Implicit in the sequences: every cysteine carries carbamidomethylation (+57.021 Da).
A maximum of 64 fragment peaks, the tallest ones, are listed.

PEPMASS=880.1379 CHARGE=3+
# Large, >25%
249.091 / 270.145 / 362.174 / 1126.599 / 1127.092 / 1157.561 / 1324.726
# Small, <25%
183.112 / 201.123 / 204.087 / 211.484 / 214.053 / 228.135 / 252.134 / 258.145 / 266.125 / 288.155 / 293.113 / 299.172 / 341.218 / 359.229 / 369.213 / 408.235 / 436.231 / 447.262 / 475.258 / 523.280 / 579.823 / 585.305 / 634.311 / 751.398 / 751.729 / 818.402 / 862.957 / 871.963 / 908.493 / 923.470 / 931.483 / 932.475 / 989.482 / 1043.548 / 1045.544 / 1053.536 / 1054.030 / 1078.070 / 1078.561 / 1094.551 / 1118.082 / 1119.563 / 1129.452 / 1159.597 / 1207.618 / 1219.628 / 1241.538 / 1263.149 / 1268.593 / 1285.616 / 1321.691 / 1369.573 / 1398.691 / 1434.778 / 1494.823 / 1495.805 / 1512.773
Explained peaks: y(7) = 818.402, y(8) +L = 931.483, y(9) +Y = 1094.551, y(10) +L = 1207.618, y(14)²⁺ = 871.963, y(18)²⁺ = 1078.070, y(19)²⁺ +P = 1126.599, y(21)²⁺ +SV = 1219.628, y(22)²⁺ +S = 1263.149, b(2) +IS = 201.123, b(3) +S = 288.155, y(2)-H2O = 258.145, y(14)-H2O²⁺ = 862.957, y(19)-NH3²⁺ = 1118.082, b(2)-H2O = 183.112, b(3)-H2O = 270.145, b(4)-H2O = 369.213, int. AIN = 299.172, y(19)²⁺+i = 1127.092
Interpretation: ISSVPAINNRLEHLYLNNNSIEK (confidence 0.90)
Mass error: +1.7 ppm | Share of listed intensity explained: 39% | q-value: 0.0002 | Order taken from the database: A6-N9, R10-H13, N17-K23

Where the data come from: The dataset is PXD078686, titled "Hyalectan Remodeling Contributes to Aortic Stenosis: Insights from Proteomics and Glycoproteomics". This sample is of Homo sapiens origin. Human aortic valve leaflets from heart transplant donors (controls) and from patients with calcific aortic valve disease, the latter split into noncalcified and calcified regions, were profiled by extracellular matrix proteomics to study hyalectan remodelling. This dataset holds the guanidine hydrochloride (core matrisome) extracts. Experimental condition: material: aortic valve leaflet; extract: 4 M guanidine hydrochloride extract (core matrisome), deglycosylated. The peptides result from digestion with trypsin. Run on Q Exactive HF, fragmented with HCD.